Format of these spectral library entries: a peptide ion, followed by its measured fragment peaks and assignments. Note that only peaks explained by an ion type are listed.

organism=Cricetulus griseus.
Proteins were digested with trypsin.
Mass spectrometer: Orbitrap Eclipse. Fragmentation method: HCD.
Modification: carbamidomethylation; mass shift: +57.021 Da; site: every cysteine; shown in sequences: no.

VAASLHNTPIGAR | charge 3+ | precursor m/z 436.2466
MZ = 143.118 ab = 53 annotation = a2
MZ = 171.113 ab = 41 annotation = b2
MZ = 175.119 ab = 19 annotation = y1
MZ = 212.104 ab = 7 annotation = internal-AAS-H2O
MZ = 230.114 ab = 12 annotation = internal-AAS
MZ = 251.151 ab = 9 annotation = internal-LH
MZ = 252.110 ab = 11 annotation = internal-HN
MZ = 303.178 ab = 17 annotation = y3
MZ = 338.183 ab = 7 annotation = b7-H2O(2+)
MZ = 409.221 ab = 12 annotation = internal-ASLH
MZ = 416.263 ab = 8 annotation = y4
MZ = 424.232 ab = 12 annotation = y8-H2O(2+)
MZ = 424.726 ab = 12 annotation = y8-NH3(2+)
MZ = 433.237 ab = 72 annotation = y8(2+)
MZ = 489.779 ab = 13 annotation = y9(2+)
MZ = 513.316 ab = 64 annotation = y5
MZ = 533.295 ab = 22 annotation = y10(2+)
MZ = 559.808 ab = 16 annotation = y11-H2O(2+)
MZ = 568.814 ab = 58 annotation = y11(2+)
MZ = 595.326 ab = 13 annotation = y12-H2O(2+)
MZ = 604.332 ab = 65 annotation = y12(2+)
MZ = 614.363 ab = 39 annotation = y6
MZ = 710.396 ab = 8 annotation = y7-H2O
MZ = 711.382 ab = 10 annotation = y7-NH3
MZ = 728.406 ab = 100 annotation = y7
MZ = 865.465 ab = 46 annotation = y8
How sure: firm, 99%

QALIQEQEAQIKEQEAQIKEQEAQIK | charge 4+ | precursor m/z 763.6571
MZ = 172.108 ab = 7 annotation = a2
MZ = 200.103 ab = 13 annotation = b2
MZ = 242.150 ab = 5 annotation = internal-IQ
MZ = 258.109 ab = 6 annotation = internal-QE
MZ = 296.161 ab = 7 annotation = b3-NH3
MZ = 313.188 ab = 17 annotation = b3
MZ = 409.246 ab = 7 annotation = b4-NH3
MZ = 459.294 ab = 5 annotation = y4
MZ = 643.361 ab = 6 annotation = y11(2+)
MZ = 704.717 ab = 6 annotation = y18(3+)
MZ = 747.730 ab = 5 annotation = y19(3+)
MZ = 759.154 ab = 47 annotation = prec-H2O(4+)
MZ = 759.404 ab = 100 annotation = prec-NH3(4+)
MZ = 759.655 ab = 87 annotation = prec-NH3(4+) 13C
MZ = 790.416 ab = 7 annotation = y20(3+)
MZ = 827.426 ab = 17 annotation = y7-H2O
MZ = 833.431 ab = 21 annotation = y21(3+)
MZ = 836.432 ab = 7 annotation = y14(2+)
MZ = 845.437 ab = 11 annotation = y7
MZ = 876.117 ab = 27 annotation = y22(3+)
MZ = 876.451 ab = 48 annotation = y22(3+) 13C
MZ = 900.480 ab = 11 annotation = y15(2+)
MZ = 913.812 ab = 18 annotation = y23(3+)
MZ = 951.506 ab = 12 annotation = y24(3+)
MZ = 957.022 ab = 7 annotation = y16(2+)
MZ = 973.532 ab = 11 annotation = y8
MZ = 1056.569 ab = 7 annotation = y18(2+)
MZ = 1121.087 ab = 6 annotation = y19(2+)
MZ = 1121.582 ab = 10 annotation = y19(2+) 13C
How sure: firm, 99%

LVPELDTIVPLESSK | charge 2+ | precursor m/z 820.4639
MZ = 185.165 ab = 21 annotation = a2
MZ = 199.108 ab = 21 annotation = internal-PE-CO
MZ = 213.160 ab = 8 annotation = b2
MZ = 227.103 ab = 55 annotation = internal-PE
MZ = 321.177 ab = 10 annotation = y3
MZ = 340.187 ab = 28 annotation = internal-PEL
MZ = 450.220 ab = 5 annotation = y4
MZ = 455.214 ab = 33 annotation = internal-PELD
MZ = 556.263 ab = 12 annotation = internal-PELDT
MZ = 642.348 ab = 5 annotation = y6-H2O
MZ = 660.357 ab = 86 annotation = y6
MZ = 669.346 ab = 13 annotation = internal-PELDTI
MZ = 705.381 ab = 17 annotation = y13-H2O(2+)
MZ = 714.386 ab = 100 annotation = y13(2+)
MZ = 750.404 ab = 6 annotation = b7-H2O
MZ = 759.424 ab = 46 annotation = y7
MZ = 768.415 ab = 17 annotation = b7
MZ = 872.510 ab = 19 annotation = y8
MZ = 973.558 ab = 24 annotation = y9
MZ = 1088.584 ab = 33 annotation = y10
MZ = 1201.668 ab = 37 annotation = y11
MZ = 1330.711 ab = 9 annotation = y12
MZ = 1427.763 ab = 17 annotation = y13
MZ = 1428.766 ab = 17 annotation = y13 13C
How sure: firm, 99%

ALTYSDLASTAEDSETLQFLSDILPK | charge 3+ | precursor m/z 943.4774
MZ = 157.134 ab = 7 annotation = a2
MZ = 185.129 ab = 8 annotation = b2
MZ = 226.155 ab = 14 annotation = y2-H2O
MZ = 242.150 ab = 14 annotation = internal-LQ
MZ = 244.166 ab = 100 annotation = y2
MZ = 268.167 ab = 7 annotation = b3-H2O
MZ = 286.177 ab = 8 annotation = b3
MZ = 357.251 ab = 28 annotation = y3
MZ = 470.334 ab = 8 annotation = y4
MZ = 585.362 ab = 12 annotation = y5
MZ = 633.289 ab = 10 annotation = b6-H2O
MZ = 651.301 ab = 9 annotation = b6
MZ = 672.395 ab = 26 annotation = y6
MZ = 746.373 ab = 14 annotation = b7-H2O
MZ = 764.385 ab = 11 annotation = b7
MZ = 785.479 ab = 30 annotation = y7
MZ = 817.413 ab = 15 annotation = b8-H2O
MZ = 835.422 ab = 17 annotation = b8
MZ = 904.444 ab = 8 annotation = b9-H2O
MZ = 932.548 ab = 46 annotation = y8
MZ = 1043.580 ab = 10 annotation = y9-NH3
MZ = 1060.608 ab = 37 annotation = y9
MZ = 1156.662 ab = 7 annotation = y10-NH3
MZ = 1173.693 ab = 11 annotation = y10
MZ = 1274.741 ab = 11 annotation = y11
How sure: firm, 99%

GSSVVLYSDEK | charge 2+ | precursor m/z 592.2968
MZ = 129.102 ab = 10 annotation = y1-H2O
MZ = 136.076 ab = 5 annotation = immonium Y
MZ = 145.061 ab = 5 annotation = b2
MZ = 147.113 ab = 8 annotation = y1
MZ = 159.113 ab = 12 annotation = internal-SV-CO
MZ = 187.108 ab = 7 annotation = internal-SV
MZ = 213.160 ab = 5 annotation = internal-VL
MZ = 214.083 ab = 26 annotation = b3-H2O
MZ = 232.093 ab = 7 annotation = b3
MZ = 258.145 ab = 10 annotation = y2-H2O
MZ = 268.166 ab = 7 annotation = internal-SVV-H2O
MZ = 276.156 ab = 17 annotation = y2
MZ = 286.177 ab = 5 annotation = internal-SVV
MZ = 303.167 ab = 9 annotation = a4
MZ = 313.151 ab = 30 annotation = b4-H2O
MZ = 331.162 ab = 14 annotation = b4
MZ = 391.183 ab = 9 annotation = y3
MZ = 402.236 ab = 6 annotation = a5
MZ = 412.220 ab = 8 annotation = b5-H2O
MZ = 430.231 ab = 6 annotation = b5
MZ = 478.215 ab = 25 annotation = y4
MZ = 583.297 ab = 9 annotation = prec-H2O(2+)
MZ = 641.279 ab = 62 annotation = y5
MZ = 754.362 ab = 86 annotation = y6
MZ = 853.431 ab = 100 annotation = y7
MZ = 952.499 ab = 14 annotation = y8
MZ = 1039.531 ab = 9 annotation = y9
How sure: firm, 99%